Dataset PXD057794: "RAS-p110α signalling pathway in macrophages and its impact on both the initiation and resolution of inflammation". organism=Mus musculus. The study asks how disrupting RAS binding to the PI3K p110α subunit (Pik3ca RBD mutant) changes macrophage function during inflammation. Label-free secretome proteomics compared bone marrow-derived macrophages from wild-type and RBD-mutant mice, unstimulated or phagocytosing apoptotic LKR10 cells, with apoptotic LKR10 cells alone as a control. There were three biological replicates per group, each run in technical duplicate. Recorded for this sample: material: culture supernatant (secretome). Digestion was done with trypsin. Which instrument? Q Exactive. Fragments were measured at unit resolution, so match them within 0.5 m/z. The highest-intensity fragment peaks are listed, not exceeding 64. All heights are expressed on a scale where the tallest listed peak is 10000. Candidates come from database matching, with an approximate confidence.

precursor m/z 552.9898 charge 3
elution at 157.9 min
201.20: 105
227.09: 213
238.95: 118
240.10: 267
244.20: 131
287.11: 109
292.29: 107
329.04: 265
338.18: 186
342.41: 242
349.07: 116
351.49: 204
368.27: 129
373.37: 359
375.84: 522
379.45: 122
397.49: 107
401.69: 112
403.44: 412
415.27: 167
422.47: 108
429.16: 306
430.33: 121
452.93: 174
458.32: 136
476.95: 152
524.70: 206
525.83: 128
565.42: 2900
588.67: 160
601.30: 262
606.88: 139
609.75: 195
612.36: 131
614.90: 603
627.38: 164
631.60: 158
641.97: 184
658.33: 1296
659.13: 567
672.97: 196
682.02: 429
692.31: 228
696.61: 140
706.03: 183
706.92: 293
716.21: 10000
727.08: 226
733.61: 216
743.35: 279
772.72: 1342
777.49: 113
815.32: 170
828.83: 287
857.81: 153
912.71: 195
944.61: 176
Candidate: ILDSVVSSLLEKPTR (secure)
Modifications: none | Molecular formula: C73H129N19O24 | Monoisotopic mass: 1655.9458 Da | Mass error: +1.1 ppm | Explained intensity: 65% | From protein: Lysosomal alpha-mannosidase (Man2b1, O09159) | Location: 100-114 | Measured neutral mass: 1655.948 Da | Order not fixed by the main ion series: V6-L9, L10-R15
Interpreted peaks:
227.09,b2
429.16,b4
430.33,b4+i
565.42,y10^2
614.90,y11^2
658.33,y12^2
706.92,y13-H2O^2
716.21,y13^2
743.35,y6
772.72,y14^2